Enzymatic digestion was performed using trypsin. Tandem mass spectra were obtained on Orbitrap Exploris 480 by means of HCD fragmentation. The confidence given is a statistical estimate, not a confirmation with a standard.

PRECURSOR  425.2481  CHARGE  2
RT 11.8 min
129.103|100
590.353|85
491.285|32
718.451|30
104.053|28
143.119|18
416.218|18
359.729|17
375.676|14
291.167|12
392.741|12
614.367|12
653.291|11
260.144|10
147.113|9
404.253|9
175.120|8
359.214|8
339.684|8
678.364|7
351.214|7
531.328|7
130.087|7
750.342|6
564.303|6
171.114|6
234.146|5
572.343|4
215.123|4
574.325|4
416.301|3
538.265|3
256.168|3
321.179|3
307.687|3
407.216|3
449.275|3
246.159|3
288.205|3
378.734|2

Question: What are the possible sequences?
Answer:
  MKVSIGSK, probability 0.99

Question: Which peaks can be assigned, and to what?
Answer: y1 (147.113), y2 (234.146), y3 (291.167), y4 (404.253), y5 (491.285), y6 (590.353), y7 (718.451), y7²⁺ (359.729), b2 (260.144), b3 (359.214), y1-H2O (129.103), y1-NH3 (130.087), y6-H2O (572.343), y7-NH3²⁺ (351.214), internal-IG-CO (143.119), internal-IG (171.114), imm. M (104.053)

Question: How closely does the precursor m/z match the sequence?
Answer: The error is +3.1 ppm relative to the theoretical m/z of 425.2468.